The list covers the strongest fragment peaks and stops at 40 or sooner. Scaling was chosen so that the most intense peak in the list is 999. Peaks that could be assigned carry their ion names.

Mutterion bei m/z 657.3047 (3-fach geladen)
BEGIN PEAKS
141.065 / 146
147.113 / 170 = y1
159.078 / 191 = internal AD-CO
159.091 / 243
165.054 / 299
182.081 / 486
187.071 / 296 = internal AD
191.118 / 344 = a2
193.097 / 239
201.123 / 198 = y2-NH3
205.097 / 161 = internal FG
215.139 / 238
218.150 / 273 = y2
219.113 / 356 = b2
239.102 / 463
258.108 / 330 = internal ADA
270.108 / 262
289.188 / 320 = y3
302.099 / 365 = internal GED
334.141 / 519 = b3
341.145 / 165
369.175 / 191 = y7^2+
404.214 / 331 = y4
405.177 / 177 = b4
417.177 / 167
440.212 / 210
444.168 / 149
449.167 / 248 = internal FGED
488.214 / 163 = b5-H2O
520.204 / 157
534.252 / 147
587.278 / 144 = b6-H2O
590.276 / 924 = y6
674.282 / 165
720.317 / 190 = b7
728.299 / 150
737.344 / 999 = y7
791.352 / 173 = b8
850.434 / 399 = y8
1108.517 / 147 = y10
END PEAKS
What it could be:
1. FADATVDAAEELFGEDAAK	confident, 99%
Mods: none | Calculated mass: 1968.8953 Da | Error: -1.5 ppm | Explained intensity: 67% | Backbone bonds with an ion: 13 of 18 | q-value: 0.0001 | Protein: Protease PrtS (MMYC01_206481, A0A175W4A0) | Location: 409-427 | Species: Madurella mycetomatis | Measured neutral mass: 1968.892 Da

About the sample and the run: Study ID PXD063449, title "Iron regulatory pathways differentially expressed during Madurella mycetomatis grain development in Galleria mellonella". The sample originates from Madurella mycetomatis. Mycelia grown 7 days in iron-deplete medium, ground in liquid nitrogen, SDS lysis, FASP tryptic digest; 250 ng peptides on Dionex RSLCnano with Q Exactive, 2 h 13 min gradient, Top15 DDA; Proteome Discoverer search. The sample: strain: MM55; material: mycelia; treatment: iron limitation; time: 7 days; medium: iron-deplete yeast nitrogen base with glucose and glutamine, pH 6.5; extract: SDS lysate, FASP tryptic digest. The protease here was trypsin. The fragmentation method was HCD, and the measurements were made on Q Exactive.